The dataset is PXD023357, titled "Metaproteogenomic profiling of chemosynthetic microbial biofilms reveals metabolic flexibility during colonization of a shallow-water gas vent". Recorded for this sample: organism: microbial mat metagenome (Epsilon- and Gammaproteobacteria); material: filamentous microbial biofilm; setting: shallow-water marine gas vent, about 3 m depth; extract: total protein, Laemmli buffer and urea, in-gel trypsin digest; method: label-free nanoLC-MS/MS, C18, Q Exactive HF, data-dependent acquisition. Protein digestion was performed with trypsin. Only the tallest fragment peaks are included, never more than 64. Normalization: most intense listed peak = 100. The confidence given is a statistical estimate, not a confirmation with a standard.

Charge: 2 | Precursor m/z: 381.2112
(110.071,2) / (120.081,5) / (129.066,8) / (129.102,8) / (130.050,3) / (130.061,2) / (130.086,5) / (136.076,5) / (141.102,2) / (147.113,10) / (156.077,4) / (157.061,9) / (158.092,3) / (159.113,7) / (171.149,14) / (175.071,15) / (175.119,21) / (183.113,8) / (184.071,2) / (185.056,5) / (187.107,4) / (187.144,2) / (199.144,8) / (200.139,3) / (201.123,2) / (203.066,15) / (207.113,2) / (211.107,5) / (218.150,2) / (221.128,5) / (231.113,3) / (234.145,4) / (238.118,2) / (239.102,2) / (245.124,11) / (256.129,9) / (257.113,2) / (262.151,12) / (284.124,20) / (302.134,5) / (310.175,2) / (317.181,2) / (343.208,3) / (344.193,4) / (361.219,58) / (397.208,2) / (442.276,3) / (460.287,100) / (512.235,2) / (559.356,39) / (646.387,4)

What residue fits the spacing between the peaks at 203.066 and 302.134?
Peak-to-peak difference 99.068; matches valine (V), residue mass 99.068.

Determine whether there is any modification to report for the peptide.
Yes. Modification list: deamidation on N1.

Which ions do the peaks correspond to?
460.287 = y4, 361.219 = y3, 559.356 = y5, 175.119 = y1, 284.124 = b3-H2O, 175.071 = a2, 203.066 = b2, 171.149 = internal-VV-CO, 262.151 = y2, 245.124 = y2-NH3, 199.144 = internal-VV, 159.113 = internal-SV-CO, 302.134 = b3, 185.056 = b2-H2O, 646.387 = y6, 344.193 = y3-NH3, 187.107 = internal-SV, 158.092 = y1-NH3, 442.276 = y4-H2O, 343.208 = y3-H2O

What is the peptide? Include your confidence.
- N[Deamidated]SVVVSR: confident

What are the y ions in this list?
y1, y2, y3, y4, y5 and y6.

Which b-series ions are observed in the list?
b2 and b3.

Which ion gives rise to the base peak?
m/z: 460.287 | Ion: y4 | Description: the last 4 residues (VVSR), charge 1+